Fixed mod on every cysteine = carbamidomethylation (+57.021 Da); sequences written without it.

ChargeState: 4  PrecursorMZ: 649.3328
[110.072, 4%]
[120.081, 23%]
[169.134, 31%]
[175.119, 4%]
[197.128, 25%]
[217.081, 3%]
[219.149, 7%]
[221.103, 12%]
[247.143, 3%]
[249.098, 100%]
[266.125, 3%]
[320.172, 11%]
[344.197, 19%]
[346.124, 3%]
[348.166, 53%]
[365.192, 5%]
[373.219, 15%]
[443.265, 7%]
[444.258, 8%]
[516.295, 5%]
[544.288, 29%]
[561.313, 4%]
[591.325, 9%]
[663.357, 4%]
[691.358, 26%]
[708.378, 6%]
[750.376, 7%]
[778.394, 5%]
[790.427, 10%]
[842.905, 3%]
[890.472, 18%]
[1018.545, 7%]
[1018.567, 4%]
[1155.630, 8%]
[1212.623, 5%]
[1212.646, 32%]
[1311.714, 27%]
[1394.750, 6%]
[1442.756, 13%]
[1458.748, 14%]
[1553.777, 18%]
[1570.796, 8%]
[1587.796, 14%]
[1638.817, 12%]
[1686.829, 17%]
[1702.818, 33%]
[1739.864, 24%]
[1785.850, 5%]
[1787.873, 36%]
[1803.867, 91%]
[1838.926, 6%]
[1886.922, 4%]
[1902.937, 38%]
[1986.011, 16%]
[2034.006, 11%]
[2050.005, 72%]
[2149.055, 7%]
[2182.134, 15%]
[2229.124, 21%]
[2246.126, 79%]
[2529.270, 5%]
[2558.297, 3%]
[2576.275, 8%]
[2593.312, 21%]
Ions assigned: 175.119 is y1; 373.219 is y3; 444.258 is y4; 591.325 is y5; 890.472 is y8; 1018.567 is y9; 1155.630 is y10; 1212.646 is y11; 1311.714 is y12; 1442.756 is y13; 1686.829 is y15; 1787.873 is y16; 2034.006 is y18; 266.125 is b2; 365.192 is b3; 561.313 is b5; 708.378 is b6; 1553.777 is y14-H2O; 249.098 is b2-NH3; 348.166 is b3-NH3; 544.288 is b5-NH3; 691.358 is b6-NH3; 790.427 is b7-NH3; 169.134 is int VP-CO; 197.128 is int VP; 217.081 is int TD; 219.149 is int VF-CO; 247.143 is int VF; 344.197 is int PVF; 346.124 is int TDE; 443.265 is int VPVF; 110.072 is imm. H; 120.081 is imm. F
Peptide: QHVPVFVTDEMVGHKLGEFAPTR
Conf.: 0.99
Chemical formula: C117H180N32O33S | Calculated mass: 2593.3111 Da | Source protein: Small ribosomal subunit protein uS19 (rpsS, P0A7U5) | Protein positions: 56-78 | Protein's organism: Escherichia coli | Residues the ladder does not order: Q1-H2, P4-V5, D9-E10, L16-E18, P21-T22

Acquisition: Source organism: Escherichia coli. Proteins were subjected to digestion with trypsin. Acquisition was done on Q Exactive Plus. Fragments with a clear isotope pattern were recalculated as singly charged ions.